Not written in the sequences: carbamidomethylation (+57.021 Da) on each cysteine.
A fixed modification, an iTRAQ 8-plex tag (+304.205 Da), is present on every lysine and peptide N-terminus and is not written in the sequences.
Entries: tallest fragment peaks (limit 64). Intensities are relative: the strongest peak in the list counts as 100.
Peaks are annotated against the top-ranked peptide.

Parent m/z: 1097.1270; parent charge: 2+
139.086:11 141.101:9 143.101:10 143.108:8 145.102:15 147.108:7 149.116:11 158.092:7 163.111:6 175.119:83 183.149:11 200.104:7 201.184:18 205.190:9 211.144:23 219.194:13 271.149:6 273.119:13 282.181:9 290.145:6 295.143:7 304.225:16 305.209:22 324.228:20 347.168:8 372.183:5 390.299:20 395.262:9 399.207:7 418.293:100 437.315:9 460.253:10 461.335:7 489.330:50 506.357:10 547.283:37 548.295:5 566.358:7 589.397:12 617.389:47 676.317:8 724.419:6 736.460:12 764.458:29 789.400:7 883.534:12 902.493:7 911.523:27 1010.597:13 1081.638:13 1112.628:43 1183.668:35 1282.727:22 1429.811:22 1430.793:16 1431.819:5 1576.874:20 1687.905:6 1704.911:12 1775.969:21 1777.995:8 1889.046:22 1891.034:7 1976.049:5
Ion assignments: 175.119 (y1), 290.145 (y2), 460.253 (y4), 547.283 (y5), 676.317 (y6), 789.400 (y7), 902.493 (y8), 1112.628 (y10), 1183.668 (y11), 1282.727 (y12), 1429.811 (y13), 1576.874 (y14), 1704.911 (y15), 1775.969 (y16), 418.293 (b1), 489.330 (b2), 617.389 (b3), 764.458 (b4), 911.523 (b5), 1010.597 (b6), 1081.638 (b7), 158.092 (y1-17), 273.119 (y2-17), 372.183 (y3-17), 548.295 (y10-17^2+), 1687.905 (y15-17), 390.299 (a1), 461.335 (a2), 589.397 (a3), 736.460 (a4), 883.534 (a5), 183.149 (int. PL-28), 200.104 (int. AQ), 211.144 (int. PL), 282.181 (int. APL), 295.143 (int. FF), 324.228 (int. PLL), 347.168 (int. AQF), 395.262 (int. APLL), 305.209 (intact tag)
Sequence: LAQFFVAPLLLESAVDR
Est. probability: 99%
Molecular formula: C96[13C]7H165N24[15N]O27
Theoretical neutral mass: 2192.2512 Da
Bond coverage: 14 of 16
Protein: Uncharacterized protein (PHATRDRAFT_47929, B7G5D9)
Protein positions: 255-271
Species: Phaeodactylum tricornutum
Neutral mass: 2192.239 Da
Residues whose order the peaks leave open: P8-L9, A14-V15

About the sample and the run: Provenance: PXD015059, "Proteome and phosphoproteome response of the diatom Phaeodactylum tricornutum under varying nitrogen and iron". organism=Phaeodactylum tricornutum. Conditions of this sample: material: cells. Digested with trypsin. Mass spectrometer: LTQ Orbitrap Velos.